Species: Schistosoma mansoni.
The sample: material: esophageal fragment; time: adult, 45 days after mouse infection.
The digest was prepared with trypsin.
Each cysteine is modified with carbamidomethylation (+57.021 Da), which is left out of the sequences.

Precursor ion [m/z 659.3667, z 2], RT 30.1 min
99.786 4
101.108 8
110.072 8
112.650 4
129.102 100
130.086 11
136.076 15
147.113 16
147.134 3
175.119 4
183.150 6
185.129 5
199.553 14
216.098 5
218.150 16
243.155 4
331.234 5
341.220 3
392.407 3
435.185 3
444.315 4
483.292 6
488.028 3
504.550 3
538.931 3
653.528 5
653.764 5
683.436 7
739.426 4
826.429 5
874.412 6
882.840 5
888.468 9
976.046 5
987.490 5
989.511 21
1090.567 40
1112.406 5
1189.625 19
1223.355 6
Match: KVTTEEGELLAK
How sure: 0.99
Modifications: none; Molecular formula: C57H100N14O21; Calculated mass: 1316.7187 Da; Share of listed intensity explained: 65%; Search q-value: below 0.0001; Neutral mass: 1316.719 Da; Stretches of unproven order: E5-E8
Marked peaks:
y1	147.113
y2	218.150
y3	331.234
y4	444.315
y8	888.468
y9	989.511
y10	1090.567
y11	1189.625
b8	874.412
b9	987.490
y1-H2O	129.102
y1-NH3	130.086
a1	101.108